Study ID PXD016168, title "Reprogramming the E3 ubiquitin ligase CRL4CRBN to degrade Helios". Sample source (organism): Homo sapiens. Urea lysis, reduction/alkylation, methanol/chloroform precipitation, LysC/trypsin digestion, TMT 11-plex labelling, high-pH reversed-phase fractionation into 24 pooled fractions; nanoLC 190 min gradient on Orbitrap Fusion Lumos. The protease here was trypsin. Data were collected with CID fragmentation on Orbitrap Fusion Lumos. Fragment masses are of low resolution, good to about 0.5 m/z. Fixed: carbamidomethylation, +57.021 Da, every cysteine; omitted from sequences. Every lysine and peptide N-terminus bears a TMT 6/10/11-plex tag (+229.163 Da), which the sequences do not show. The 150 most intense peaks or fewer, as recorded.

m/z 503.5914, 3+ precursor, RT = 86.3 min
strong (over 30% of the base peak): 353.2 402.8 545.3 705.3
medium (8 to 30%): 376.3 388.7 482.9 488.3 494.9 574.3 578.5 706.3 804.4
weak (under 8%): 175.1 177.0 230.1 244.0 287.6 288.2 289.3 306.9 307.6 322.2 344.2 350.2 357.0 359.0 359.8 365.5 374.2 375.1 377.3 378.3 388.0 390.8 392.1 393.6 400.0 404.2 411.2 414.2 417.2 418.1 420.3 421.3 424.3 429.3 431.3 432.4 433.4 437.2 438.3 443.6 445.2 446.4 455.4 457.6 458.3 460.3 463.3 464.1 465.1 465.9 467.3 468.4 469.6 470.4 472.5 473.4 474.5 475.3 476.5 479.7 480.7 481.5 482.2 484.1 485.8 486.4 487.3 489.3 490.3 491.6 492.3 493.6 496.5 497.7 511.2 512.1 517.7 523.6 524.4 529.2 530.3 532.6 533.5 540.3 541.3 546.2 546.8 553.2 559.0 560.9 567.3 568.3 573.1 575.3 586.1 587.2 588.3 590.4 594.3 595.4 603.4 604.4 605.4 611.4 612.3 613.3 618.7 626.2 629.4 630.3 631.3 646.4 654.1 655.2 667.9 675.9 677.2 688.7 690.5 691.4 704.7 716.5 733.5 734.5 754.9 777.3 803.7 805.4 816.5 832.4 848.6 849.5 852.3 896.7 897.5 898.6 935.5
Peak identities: 288.2 -> y(2)+, 353.2 -> y(6)++, 402.8 -> y(7)++ or b(5)++, 417.2 -> y(3)+, 418.1 -> y(3)+ 13C, 468.4 -> y(8)++, 482.9 -> b(6)++, 488.3 -> y(4)+, 545.3 -> y(5)+, 546.2 -> y(5)+ 13C, 546.8 -> b(8)++, 574.3 -> b(3)+, 575.3 -> b(3)+ 13C, 611.4 -> b(9)++, 667.9 -> b(10)++, 705.3 -> y(6)+ or b(4)+, 804.4 -> y(7)+ or b(5)+
Candidate peptides:
- ALCMVCGAEIR: 0.99
Calculated mass: 1507.7512 Da
Matched intensity: 60%
Bonds covered: 7 of 10
Protein match: Spindlin interactor and repressor of chromatin-binding protein (SPINDOC, Q9BUA3)
Protein positions: 89-99
Precursor neutral mass: 1507.752 Da